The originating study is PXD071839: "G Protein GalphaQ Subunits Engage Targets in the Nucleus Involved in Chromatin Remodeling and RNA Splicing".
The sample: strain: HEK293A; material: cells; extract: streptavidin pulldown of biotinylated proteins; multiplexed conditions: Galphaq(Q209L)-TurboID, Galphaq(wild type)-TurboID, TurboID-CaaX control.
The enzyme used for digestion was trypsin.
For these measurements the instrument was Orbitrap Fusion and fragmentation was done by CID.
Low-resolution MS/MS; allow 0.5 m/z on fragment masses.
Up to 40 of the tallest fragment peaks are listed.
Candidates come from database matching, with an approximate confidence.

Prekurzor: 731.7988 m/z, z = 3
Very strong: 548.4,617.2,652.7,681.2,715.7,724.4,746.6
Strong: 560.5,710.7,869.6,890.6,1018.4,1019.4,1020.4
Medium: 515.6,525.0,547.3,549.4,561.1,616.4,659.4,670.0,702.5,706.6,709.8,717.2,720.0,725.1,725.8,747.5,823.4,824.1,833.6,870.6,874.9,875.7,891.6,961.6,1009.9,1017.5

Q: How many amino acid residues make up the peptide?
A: The peptide has 13 residues.

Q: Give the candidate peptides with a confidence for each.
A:
  [TMTpro]-K[TMTpro]TPLALAGSPTPK[TMTpro] | very strong

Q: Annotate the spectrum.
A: b7²⁺ at 652.7, b9²⁺ at 724.4, b8²⁺ at 681.2, b6²⁺ at 617.2, y2 at 548.4, y4 at 746.6, b9-H2O²⁺ at 715.7, b5²⁺ at 560.5, y6 at 890.6, b11²⁺ at 823.4, b4²⁺ at 525.0, y4 M+1 at 747.5, y5 at 833.6, y7 at 961.6, y12-H2O²⁺ at 720.0, y2 M+1 at 549.4, y6 M+1 at 891.6

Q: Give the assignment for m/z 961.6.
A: m/z 961.6 is assigned as y7, that is, the last 7 residues (AGSPTPK), charge 1+.